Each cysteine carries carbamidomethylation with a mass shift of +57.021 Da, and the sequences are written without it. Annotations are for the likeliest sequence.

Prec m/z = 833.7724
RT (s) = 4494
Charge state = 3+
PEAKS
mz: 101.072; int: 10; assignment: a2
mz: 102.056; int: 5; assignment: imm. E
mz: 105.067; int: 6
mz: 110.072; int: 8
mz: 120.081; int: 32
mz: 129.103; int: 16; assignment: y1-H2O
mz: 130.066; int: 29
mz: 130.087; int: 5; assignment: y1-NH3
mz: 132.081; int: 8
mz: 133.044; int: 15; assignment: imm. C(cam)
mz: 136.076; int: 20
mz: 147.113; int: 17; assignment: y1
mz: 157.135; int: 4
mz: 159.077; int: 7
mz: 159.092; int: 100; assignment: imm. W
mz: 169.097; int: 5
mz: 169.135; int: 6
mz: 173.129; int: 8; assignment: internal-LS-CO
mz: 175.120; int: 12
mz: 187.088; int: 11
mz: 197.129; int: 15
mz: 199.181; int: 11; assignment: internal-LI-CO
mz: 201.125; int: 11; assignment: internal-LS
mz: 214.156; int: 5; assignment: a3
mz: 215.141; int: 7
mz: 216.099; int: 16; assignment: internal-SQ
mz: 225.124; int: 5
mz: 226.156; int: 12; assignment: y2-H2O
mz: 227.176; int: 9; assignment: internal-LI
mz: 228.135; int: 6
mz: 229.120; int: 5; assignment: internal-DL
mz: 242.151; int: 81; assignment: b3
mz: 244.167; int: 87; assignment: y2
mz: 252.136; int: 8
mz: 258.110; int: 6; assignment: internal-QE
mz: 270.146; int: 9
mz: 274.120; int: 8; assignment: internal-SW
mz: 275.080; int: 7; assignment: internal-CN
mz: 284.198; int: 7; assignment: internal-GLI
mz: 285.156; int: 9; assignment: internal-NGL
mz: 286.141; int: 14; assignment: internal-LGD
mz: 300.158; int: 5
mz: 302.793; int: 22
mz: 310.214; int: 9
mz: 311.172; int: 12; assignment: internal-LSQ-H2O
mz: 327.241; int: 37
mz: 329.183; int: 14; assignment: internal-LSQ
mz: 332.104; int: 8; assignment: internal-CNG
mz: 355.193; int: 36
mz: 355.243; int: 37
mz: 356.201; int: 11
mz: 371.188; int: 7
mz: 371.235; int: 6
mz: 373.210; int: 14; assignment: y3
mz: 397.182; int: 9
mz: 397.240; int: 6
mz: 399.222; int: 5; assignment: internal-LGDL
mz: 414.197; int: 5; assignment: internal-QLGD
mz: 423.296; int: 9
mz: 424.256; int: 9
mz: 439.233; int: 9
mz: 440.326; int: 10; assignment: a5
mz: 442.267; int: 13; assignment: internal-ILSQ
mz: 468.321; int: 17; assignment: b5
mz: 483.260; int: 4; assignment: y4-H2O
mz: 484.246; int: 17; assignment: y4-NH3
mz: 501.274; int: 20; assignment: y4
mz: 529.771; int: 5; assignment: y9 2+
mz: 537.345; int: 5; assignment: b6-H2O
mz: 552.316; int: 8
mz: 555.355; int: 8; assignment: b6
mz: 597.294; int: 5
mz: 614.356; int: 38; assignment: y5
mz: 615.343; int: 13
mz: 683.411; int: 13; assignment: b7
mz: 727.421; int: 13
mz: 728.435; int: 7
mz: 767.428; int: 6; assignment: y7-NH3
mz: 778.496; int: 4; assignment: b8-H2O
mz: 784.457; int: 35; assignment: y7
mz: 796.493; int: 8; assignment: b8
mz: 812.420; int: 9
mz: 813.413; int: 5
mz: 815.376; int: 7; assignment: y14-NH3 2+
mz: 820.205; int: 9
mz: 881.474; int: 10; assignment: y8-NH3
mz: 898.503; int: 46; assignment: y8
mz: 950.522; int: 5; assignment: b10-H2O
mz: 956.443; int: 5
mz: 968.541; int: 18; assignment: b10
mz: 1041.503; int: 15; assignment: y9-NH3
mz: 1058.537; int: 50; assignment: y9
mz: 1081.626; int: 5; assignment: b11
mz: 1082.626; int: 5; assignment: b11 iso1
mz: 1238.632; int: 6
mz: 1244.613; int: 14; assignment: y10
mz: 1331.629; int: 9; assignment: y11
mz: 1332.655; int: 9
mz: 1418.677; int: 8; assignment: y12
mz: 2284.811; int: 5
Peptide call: AGLILSQLGDLSSWCNGLLQEPK [high]
Explained intensity: 65%
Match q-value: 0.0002
Measured neutral mass: 2498.295 Da

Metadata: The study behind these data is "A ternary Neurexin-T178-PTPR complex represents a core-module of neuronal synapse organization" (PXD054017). The study covers Mus musculus and Rattus norvegicus. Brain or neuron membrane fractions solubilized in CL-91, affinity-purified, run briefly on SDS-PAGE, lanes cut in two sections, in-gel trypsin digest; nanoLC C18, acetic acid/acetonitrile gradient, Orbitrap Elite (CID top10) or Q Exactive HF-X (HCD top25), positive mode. The protease here was trypsin. Fragment ions were generated by HCD.